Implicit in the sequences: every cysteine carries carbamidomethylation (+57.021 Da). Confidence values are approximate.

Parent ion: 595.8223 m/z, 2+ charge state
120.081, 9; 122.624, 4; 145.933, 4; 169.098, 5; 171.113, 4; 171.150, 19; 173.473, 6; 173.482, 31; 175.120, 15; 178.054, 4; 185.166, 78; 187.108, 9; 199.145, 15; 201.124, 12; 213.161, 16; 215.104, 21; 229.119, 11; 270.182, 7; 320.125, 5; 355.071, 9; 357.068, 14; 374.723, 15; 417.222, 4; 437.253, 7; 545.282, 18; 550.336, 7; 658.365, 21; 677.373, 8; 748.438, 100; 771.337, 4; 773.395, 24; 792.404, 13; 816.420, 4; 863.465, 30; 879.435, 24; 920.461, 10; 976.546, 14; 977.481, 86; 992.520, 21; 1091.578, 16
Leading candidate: VDIDPTLVYR (98%)
Modifications: none; Precursor mass error: -3.6 ppm; Intensity explained: 32%; Taxon: Nitratidesulfovibrio vulgaris
Fragment annotation:
120.081, 9 "?"; 122.624, 4 "?"; 145.933, 4 "?"; 169.098, 5 "?"; 171.113, 4 "?"; 171.150, 19 "?"; 173.473, 6 "?"; 173.482, 31 "?"; 175.120, 15 "y1"; 178.054, 4 "?"; 185.166, 78 "?"; 187.108, 9 "a2"; 199.145, 15 "?"; 201.124, 12 "?"; 213.161, 16 "?"; 215.104, 21 "b2"; 229.119, 11 "?"; 270.182, 7 "?"; 320.125, 5 "?"; 355.071, 9 "?"; 357.068, 14 "?"; 374.723, 15 "y6++"; 417.222, 4 "?"; 437.253, 7 "y3"; 545.282, 18 "?"; 550.336, 7 "y4"; 658.365, 21 "?"; 677.373, 8 "?"; 748.438, 100 "y6"; 771.337, 4 "?"; 773.395, 24 "?"; 792.404, 13 "?"; 816.420, 4 "?"; 863.465, 30 "y7"; 879.435, 24 "?"; 920.461, 10 "?"; 976.546, 14 "y8"; 977.481, 86 "?"; 992.520, 21 "?"; 1091.578, 16 "y9"
Probably mixed in: VIGFDIQQNR/2 at m/z 595.32, with 213.161 is b2; 270.182 is b3; 417.222 is y3; 545.282 is y4; 658.365 is y5; 773.395 is y6; 920.461 is y7; 977.481 is y8

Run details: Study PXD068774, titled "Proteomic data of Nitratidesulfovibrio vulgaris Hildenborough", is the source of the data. This sample is of Nitratidesulfovibrio vulgaris str. Hildenborough origin. For digestion, trypsin was used. Instrument: Orbitrap Fusion (fragmentation by HCD).